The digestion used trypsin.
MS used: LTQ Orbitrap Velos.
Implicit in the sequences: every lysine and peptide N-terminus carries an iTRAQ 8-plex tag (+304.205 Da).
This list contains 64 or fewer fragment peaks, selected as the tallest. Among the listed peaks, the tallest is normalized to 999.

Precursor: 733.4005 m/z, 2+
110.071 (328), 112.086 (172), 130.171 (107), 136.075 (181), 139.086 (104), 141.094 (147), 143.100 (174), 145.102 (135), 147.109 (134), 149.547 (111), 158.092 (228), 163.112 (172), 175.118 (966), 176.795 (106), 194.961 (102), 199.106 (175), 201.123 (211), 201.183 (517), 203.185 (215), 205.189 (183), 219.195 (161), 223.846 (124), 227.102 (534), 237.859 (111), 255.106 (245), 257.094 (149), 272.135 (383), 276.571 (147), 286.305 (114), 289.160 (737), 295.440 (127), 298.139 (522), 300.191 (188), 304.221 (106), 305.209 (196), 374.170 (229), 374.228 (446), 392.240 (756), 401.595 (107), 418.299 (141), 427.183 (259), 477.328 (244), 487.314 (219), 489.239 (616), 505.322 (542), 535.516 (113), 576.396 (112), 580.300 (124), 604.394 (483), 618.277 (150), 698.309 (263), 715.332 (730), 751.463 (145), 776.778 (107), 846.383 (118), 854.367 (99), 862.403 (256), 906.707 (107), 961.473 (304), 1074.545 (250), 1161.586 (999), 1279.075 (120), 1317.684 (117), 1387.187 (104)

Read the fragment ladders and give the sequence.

Precursor (2+) at m/z 733.4005: neutral mass 1464.786 Da.

y-ion series, C-terminus onward, starting at 19.018 (water plus a proton):
y1 175.118: +156.100 = R
y2 289.160: +114.042 = N
y4 489.239: +200.079 = a gap (could be A + E, or C + P, in either order)
y5 618.277: +129.038 = E
y6 715.332: +97.055 = P
y7 862.403: +147.071 = F
y8 961.473: +99.070 = V
y9 1074.545: +113.072 = L/I
Whole peptide (MH+) minus the last y ion: 391.25 = S with the terminal +304.21

b ladder (N-terminus first), start = proton (1.007):
b1 392.240: +391.233 = S with the terminal +304.21
b2 505.322: +113.082 = L/I
b3 604.394: +99.072 = V
b4 751.463: +147.069 = F

Result: SLVFPE[200.079 Da]NR, incomplete where a mass is shown. L stands for leucine or isoleucine, which have the same mass.

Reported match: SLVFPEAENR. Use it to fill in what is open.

AE accounts for the 200.079 gap (calc. 200.080).
Its calculated mass is 1464.788 Da, and the precursor gives 1464.786.

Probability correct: 0.99
Peaks accounted for: imm(R-17) (112.086), y1-17 (158.092), y1 (175.118), internal PE-28 (199.106), internal PE (227.102), y2-17 (272.135), y2 (289.160), internal PEA (298.139), whole tag (305.209), internal FPE (374.170), b1 (392.240), internal PEAE (427.183), a2 (477.328), b2-18 (487.314), y4 (489.239), b2 (505.322), a3 (576.396), b3 (604.394), y5 (618.277), y6-17 (698.309), y6 (715.332), b4 (751.463), y7 (862.403), y8 (961.473), y9 (1074.545)